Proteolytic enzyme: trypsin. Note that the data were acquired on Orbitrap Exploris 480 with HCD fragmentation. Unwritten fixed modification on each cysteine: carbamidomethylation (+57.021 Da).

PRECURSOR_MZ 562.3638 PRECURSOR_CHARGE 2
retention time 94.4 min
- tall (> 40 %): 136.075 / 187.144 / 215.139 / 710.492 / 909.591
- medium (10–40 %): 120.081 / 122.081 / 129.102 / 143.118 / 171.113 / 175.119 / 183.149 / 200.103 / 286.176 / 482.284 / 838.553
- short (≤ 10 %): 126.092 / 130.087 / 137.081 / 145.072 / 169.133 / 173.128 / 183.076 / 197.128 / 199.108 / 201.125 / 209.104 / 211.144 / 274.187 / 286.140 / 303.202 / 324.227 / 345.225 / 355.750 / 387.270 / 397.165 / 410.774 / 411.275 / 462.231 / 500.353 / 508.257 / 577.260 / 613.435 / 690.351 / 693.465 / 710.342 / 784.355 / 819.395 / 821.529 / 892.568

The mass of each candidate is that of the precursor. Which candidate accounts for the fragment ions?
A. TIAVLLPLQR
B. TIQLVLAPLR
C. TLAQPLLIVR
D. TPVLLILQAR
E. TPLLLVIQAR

Answer: C (TLAQPLLIVR). Matched b and y ion counts: 5 for A, 3 for B, 11 for C, 2 for D and 2 for E.

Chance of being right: 99%
Annotated peaks: 710.49 [y6]; 187.14 [a2]; 215.14 [b2]; 909.59 [y8]; 175.12 [y1]; 200.10 [int. AQ]; 838.55 [y7]; 183.15 [int. PL-CO]; 286.18 [b3]; 211.14 [int. PL]; 613.44 [y5]; 821.53 [y7-NH3]; 355.75 [y6++]; 500.35 [y4]; 274.19 [y2]; 387.27 [y3]; 197.13 [b2-H2O]; 324.23 [int. PLL]; 693.47 [y6-NH3]; 892.57 [y8-NH3]